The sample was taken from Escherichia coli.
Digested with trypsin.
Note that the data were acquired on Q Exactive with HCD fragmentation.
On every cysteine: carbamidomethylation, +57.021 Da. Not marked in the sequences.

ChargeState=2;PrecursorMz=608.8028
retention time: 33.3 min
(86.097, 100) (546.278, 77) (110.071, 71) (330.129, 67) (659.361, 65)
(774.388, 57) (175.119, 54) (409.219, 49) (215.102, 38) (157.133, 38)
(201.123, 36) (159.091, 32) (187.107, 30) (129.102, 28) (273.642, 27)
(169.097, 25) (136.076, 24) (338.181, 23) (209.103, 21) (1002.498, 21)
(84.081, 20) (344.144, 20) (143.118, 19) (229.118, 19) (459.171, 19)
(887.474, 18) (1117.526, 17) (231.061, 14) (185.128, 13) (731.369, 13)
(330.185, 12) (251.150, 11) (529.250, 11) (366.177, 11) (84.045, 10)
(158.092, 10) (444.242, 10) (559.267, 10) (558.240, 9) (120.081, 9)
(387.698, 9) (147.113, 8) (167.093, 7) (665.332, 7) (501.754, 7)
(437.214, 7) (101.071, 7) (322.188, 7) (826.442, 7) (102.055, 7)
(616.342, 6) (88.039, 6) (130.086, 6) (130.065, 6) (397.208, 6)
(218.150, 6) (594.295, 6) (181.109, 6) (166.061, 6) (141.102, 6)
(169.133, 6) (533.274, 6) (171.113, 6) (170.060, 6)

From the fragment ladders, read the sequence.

The precursor ion (m/z 608.8028, charge 2+) has a neutral mass of 1215.591 Da.

y fragments, read from the C-terminus, starting with one water and one proton (19.018):
y1 175.119: +156.101 = R
y2 338.181: +163.062 = Y
y3 409.219: +71.038 = A
y4 546.278: +137.059 = H
y5 659.361: +113.083 = L/I
y6 774.388: +115.027 = D
y7 887.474: +113.086 = L/I
y8 1002.498: +115.024 = D
y9 1117.526: +115.028 = D
What is left from the last y ion to MH+: 99.07 = V

The b ladder begins at 1.007 (a proton) and is read from the N-terminus:
b2 215.102: +214.095 = a gap that could be D + V
b3 330.129: +115.027 = D
b5 558.240: +228.111 = a gap that could be D + L/I, or E + V, or M + P

The matched sequence, VDDLDIHAYR, has a theoretical mass of 1215.588 Da. The mass differences alone cannot distinguish L from I.

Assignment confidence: confident
Peak identities: 86.097 is immonium L/I | 88.039 is immonium D | 110.071 is immonium H | 136.076 is immonium Y | 158.092 is y1-17 | 175.119 is y1 | 181.109 is internal HA-28 | 187.107 is a2 | 201.123 is internal DL-28 | 209.103 is internal HA | 215.102 is b2 | 229.118 is internal DL | 231.061 is internal DD | 251.150 is internal IH | 322.188 is internal IHA | 330.129 is b3 | 330.185 is y5^2 | 338.181 is y2 | 344.144 is internal DDL | 366.177 is internal DIH | 387.698 is y6^2 | 409.219 is y3 | 437.214 is internal DIHA | 444.242 is y7^2 | 459.171 is internal DDLD | 501.754 is y8^2 | 529.250 is y4-17 | 546.278 is y4 | 558.240 is b5 | 559.267 is y9^2 | 659.361 is y5 | 774.388 is y6 | 887.474 is y7 | 1002.498 is y8 | 1117.526 is y9